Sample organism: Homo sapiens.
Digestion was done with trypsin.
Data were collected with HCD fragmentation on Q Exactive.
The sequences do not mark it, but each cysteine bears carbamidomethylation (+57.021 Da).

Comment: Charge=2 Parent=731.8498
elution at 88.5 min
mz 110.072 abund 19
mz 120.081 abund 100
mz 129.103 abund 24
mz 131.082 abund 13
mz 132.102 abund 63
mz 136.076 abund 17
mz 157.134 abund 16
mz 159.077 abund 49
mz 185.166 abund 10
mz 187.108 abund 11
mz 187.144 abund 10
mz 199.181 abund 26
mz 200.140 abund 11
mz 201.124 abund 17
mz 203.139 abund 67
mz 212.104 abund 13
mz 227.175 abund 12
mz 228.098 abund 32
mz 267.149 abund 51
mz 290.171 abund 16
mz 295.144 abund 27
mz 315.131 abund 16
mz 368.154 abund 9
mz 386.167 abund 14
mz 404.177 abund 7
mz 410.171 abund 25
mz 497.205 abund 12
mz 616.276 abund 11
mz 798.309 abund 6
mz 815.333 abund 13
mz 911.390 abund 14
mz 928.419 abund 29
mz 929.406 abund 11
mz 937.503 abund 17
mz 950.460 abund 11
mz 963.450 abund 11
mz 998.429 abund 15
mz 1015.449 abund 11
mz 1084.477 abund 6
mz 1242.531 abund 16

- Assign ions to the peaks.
  132.10 -> y1 | 203.14 -> y2 | 290.17 -> y3 | 295.14 -> b2 | 410.17 -> b3 | 497.21 -> b4 | 815.33 -> b7 | 928.42 -> b8 | 1015.45 -> b9 | 798.31 -> b7-NH3 | 911.39 -> b8-NH3 | 998.43 -> b9-NH3 | 1084.48 -> b10-H2O | 1242.53 -> b12-H2O | 267.15 -> a2 | 131.08 -> int. SA-CO | 159.08 -> int. SA | 201.12 -> int. LS | 120.08 -> imm(F)

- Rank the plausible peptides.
  FFDSFGNLSSASAI, 99%

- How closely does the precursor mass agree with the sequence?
  Expected m/z 731.8461; deviation +5.1 ppm.

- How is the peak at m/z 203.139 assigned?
  The ion y2 accounts for m/z 203.139: the last 2 residues (AI), charge 1+.